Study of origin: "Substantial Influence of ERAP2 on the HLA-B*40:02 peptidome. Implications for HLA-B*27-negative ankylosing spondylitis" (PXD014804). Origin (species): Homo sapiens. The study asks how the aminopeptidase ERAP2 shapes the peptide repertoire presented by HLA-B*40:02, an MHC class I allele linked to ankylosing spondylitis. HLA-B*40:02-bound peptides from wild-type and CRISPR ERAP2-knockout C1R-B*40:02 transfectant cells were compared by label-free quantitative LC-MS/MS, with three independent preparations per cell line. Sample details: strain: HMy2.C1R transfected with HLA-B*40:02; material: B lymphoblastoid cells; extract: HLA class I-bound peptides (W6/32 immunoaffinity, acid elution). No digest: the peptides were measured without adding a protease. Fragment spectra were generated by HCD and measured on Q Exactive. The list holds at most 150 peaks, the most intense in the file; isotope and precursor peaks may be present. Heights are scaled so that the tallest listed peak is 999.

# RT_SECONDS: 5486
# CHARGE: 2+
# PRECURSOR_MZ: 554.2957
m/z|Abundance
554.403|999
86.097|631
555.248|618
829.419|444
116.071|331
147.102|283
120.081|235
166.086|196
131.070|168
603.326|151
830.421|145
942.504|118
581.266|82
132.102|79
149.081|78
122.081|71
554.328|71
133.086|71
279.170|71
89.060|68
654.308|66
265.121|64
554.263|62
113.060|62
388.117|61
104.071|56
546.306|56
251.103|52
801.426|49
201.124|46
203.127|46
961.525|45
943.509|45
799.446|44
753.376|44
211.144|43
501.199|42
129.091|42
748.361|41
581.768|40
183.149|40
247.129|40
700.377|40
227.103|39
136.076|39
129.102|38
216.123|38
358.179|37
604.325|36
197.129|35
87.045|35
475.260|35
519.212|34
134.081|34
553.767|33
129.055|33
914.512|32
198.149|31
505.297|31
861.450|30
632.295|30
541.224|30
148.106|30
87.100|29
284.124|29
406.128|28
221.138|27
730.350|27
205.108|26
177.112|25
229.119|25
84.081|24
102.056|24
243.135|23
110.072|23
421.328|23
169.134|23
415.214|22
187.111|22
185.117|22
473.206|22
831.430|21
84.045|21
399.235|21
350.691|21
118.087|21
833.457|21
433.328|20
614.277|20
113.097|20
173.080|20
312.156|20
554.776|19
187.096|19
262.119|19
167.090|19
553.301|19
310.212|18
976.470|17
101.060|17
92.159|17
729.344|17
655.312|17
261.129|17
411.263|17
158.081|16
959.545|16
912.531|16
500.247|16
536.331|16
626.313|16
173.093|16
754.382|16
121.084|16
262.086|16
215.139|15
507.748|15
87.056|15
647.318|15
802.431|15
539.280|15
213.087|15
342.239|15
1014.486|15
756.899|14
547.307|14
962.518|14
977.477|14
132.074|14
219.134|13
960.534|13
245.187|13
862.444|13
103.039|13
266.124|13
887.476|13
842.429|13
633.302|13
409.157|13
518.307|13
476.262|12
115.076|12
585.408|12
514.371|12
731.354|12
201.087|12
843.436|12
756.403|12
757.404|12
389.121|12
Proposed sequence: RELFGPELF (98%)
Elemental formula: C53H78N12O14
Calculated monoisotopic mass: 1106.5760 Da
Bond coverage: 6 of 8
Protein: Replication factor C subunit 4 (RFC4, P35249)
Location: 93-101
Stretches of unproven order: R1-L3
Labelled peaks: 166.086 is y1 | 279.170 is y2 | 399.235 is b3 | 546.306 is b4 | 603.326 is b5 | 700.377 is b6 | 350.691 is b6 2+ | 829.419 is b7 | 415.214 is b7 2+ | 942.504 is b8 | 518.307 is a4 | 801.426 is a7 | 914.512 is a8 | 284.124 is internal GPE | 84.045 is immonium E-H2O | 86.097 is immonium L/I | 102.056 is immonium E | 120.081 is immonium F | 87.100 is immonium L/I M+1 | 121.084 is immonium F M+1 | 167.090 is y1 M+1 | 547.307 is b4 M+1 | 604.325 is b5 M+1 | 802.431 is a7 M+1 | 830.421 is b7 M+1 | 831.430 is b7 M+2 | 943.509 is b8 M+1